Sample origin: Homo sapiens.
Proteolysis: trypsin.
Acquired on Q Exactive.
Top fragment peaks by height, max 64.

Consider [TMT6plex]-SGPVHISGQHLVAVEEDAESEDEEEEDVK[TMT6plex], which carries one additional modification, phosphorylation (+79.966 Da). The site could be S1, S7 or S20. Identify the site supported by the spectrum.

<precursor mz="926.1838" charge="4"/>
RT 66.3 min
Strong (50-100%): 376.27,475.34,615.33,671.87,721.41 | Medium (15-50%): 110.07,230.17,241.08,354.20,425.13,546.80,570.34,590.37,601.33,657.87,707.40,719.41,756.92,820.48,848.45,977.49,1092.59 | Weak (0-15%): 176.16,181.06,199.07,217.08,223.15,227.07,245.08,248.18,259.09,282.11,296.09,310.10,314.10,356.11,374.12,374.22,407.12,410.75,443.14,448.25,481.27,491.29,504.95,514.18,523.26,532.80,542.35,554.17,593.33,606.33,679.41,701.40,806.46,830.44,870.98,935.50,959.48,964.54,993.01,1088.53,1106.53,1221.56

It is on S20, making the peptide [TMT6plex]-SGPVHISGQHLVAVEEDAES[Phospho]EDEEEEDVK[TMT6plex]. The ion evidence from b10²⁺ at 615.33, b11²⁺ at 671.87 and b12²⁺ at 721.41 matches a modified S20 and not a modification on S7. Checked against b10²⁺ at 615.33, b11²⁺ at 671.87 and b12²⁺ at 721.41: S20 fits, no fit for S1.

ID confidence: 0.99
Fragment matches: 110.07 (immonium H) | 217.08 (int(ED-CO)) | 227.07 (int(ED-H2O)) | 230.17 (intact tag) | 241.08 (int(EE-H2O)) | 245.08 (int(ED)) | 259.09 (int(EE)) | 354.20 (b5²⁺) | 356.11 (int(EED-H2O)) | 374.12 (int(EED)) | 374.22 (b2) | 376.27 (y1) | 410.75 (b6²⁺) | 448.25 (b11³⁺) | 475.34 (y2) | 481.27 (b12³⁺) | 504.95 (b13³⁺) | 542.35 (a4) | 546.80 (b9²⁺) | 570.34 (b4) | 590.37 (y3) | 606.33 (b10-H2O²⁺) | 615.33 (b10²⁺) | 671.87 (b11²⁺) | 679.41 (a5) | 701.40 (y4-H2O) | 707.40 (b5) | 719.41 (y4) | 721.41 (b12²⁺) | 756.92 (b13²⁺) | 806.46 (b14²⁺) | 820.48 (b6) | 830.44 (y5-H2O) | 848.45 (y5) | 870.98 (b15²⁺) | 935.50 (b16²⁺) | 959.48 (y6-H2O) | 964.54 (b8) | 977.49 (y6) | 993.01 (b17²⁺) | 1088.53 (y7-H2O) | 1092.59 (b9) | 1106.53 (y7) | 1221.56 (y8)